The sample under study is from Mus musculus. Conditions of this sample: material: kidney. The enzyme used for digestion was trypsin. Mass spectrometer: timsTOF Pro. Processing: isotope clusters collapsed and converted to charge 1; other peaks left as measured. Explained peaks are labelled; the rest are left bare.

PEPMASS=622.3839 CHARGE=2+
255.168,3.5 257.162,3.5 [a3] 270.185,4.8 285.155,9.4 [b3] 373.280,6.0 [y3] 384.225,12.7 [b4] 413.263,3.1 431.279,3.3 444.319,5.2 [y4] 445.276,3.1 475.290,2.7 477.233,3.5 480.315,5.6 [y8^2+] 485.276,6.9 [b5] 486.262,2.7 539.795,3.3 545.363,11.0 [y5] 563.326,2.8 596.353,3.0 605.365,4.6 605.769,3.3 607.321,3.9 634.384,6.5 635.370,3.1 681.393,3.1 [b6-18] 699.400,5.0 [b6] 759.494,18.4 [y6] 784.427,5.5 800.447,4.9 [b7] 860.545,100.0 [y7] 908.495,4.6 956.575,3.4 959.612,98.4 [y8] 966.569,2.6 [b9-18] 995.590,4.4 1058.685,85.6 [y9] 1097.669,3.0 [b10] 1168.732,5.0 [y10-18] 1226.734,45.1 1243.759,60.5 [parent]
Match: GQVVTK(hib)TALLK
Probability correct: 90%
PTMs: hydroxyisobutyrylation on K6 | Theoretical neutral mass: 1242.7547 Da | Matched intensity: 79% | Backbone bonds with an ion: 8 of 10 | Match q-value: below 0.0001 | Species: Mus musculus